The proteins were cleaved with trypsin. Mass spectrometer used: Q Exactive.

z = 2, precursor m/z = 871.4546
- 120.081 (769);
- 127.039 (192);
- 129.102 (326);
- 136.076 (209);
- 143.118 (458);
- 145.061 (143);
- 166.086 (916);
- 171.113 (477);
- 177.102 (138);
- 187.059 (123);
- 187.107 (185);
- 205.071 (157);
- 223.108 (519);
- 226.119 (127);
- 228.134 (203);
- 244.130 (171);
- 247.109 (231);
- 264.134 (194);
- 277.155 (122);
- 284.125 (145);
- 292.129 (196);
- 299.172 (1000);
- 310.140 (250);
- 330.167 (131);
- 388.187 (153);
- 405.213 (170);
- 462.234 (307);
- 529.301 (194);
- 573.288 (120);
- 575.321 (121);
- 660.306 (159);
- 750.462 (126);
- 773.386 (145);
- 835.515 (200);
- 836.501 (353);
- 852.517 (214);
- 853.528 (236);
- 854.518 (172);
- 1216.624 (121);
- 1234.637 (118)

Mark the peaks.
| m/z | ion |
|---|---|
| 166.086 | y1 +F |
| 223.108 | y2 +G |
| 310.140 | y3 +S |
| 171.113 | b2 +AV |
| 299.172 | b3 +Q |
| 462.234 | b4 +Y |
| 575.321 | b5 +L |
| 1234.637 | b11 |
| 292.129 | y3-H2O |
| 773.386 | b7-H2O |
| 1216.624 | b11-H2O |
| 143.118 | a2 |
| 145.061 | internal SG |
| 187.107 | internal SV |
| 228.134 | internal VQ |
| 244.130 | internal KD |
| 277.155 | internal YL |
| 330.167 | internal LSE |
| 405.213 | internal QYL |
| 120.081 | F immonium |
| 136.076 | Y immonium |

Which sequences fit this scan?
1) AVQYLSEIKDSVVSGF [99%]